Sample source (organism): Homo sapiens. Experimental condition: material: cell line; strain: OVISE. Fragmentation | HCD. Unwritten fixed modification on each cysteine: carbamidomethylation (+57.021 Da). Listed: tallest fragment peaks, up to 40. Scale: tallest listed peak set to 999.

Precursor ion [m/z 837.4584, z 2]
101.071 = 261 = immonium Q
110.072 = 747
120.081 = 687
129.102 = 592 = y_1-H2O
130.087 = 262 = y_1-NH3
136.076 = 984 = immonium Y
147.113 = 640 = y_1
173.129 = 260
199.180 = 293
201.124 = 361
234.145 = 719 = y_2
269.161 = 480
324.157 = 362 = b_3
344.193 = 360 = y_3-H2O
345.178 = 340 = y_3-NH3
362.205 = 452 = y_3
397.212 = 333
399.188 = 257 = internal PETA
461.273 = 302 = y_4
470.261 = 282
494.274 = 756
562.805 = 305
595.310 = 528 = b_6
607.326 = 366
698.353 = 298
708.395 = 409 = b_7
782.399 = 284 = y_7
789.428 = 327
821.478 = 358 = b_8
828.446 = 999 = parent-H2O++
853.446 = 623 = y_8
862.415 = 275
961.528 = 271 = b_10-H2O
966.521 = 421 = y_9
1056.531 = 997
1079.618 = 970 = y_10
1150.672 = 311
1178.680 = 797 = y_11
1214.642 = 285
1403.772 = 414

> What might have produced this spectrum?
PPETAVLLASYAVQSK
Conf.: 99%

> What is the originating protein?
Moesin (MSN, P26038), residues 118 to 133.

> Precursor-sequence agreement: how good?
Error in ppm: -0.8 (calculated m/z 837.4591).